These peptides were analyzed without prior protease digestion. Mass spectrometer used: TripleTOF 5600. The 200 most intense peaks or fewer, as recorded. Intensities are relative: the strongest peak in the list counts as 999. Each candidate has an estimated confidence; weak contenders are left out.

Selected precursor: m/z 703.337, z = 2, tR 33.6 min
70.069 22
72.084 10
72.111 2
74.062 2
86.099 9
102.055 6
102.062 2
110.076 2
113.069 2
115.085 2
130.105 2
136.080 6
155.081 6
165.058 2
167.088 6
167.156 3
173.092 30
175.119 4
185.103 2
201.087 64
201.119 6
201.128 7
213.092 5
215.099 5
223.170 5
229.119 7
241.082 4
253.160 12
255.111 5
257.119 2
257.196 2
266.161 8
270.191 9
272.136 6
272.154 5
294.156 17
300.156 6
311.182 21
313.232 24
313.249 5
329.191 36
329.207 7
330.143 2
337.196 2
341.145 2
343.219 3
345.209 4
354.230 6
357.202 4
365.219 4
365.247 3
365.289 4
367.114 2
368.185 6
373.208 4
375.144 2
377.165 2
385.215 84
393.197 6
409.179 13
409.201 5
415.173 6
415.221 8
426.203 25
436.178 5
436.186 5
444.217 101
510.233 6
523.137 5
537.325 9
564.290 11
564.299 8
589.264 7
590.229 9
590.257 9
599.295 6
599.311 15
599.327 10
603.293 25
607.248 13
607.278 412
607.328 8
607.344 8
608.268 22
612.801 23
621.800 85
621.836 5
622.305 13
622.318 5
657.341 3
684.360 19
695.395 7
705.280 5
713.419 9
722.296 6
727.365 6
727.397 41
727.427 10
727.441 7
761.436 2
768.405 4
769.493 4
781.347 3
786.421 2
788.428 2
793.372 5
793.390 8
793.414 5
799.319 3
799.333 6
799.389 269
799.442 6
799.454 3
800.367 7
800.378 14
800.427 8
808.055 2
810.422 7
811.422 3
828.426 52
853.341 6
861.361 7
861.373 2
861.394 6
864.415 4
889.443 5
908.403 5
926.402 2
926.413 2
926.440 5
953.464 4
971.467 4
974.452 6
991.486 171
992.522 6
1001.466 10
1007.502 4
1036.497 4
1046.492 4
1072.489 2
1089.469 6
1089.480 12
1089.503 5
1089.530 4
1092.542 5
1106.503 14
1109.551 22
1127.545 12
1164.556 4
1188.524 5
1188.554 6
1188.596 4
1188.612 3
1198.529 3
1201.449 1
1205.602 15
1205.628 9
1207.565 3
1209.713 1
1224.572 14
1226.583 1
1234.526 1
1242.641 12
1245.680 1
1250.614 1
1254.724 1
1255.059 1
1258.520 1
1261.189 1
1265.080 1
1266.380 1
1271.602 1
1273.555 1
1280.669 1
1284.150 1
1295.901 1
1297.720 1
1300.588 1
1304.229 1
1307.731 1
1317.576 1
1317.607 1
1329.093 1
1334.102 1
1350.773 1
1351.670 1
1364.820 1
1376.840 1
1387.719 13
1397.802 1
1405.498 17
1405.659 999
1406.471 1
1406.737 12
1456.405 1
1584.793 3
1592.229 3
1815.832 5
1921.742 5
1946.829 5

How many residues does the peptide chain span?
It contains 12 residues.

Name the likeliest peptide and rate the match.
AEVDLRDPGRDY
Chance of being right: 99%

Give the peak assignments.
ion	m/z
parent	1405.659
y5	607.278
b7	799.389
y8	991.486
int(DLR)	385.215
b2	201.087
a2	173.092
int(RDPG)	426.203
y10^2+	603.293
b11^2+	612.801
b10	1109.551
int(PGR)	311.182
b6	684.360
y10	1205.602
b11	1224.572
y9	1106.503
y9-NH3	1089.480
y5-NH3	590.257
y5-H2O	589.264
y10-NH3	1188.554
b3	300.156
y4	510.233
y6	722.296
b4	415.173
immonium E	102.055
y8-NH3	974.452
y6-NH3	705.280
a3	272.154
b10-NH3	1092.542
y3-NH3	436.178
b9	953.464
b11-NH3	1207.565
y7-NH3	861.373
y11-NH3	1317.607

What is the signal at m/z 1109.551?
For m/z 1109.551, the assignment is b10: the first 10 residues (AEVDLRDPGR), charge 1+.

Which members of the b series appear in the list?
b2, b3, b4, b6, b7, b9, b10 and b11.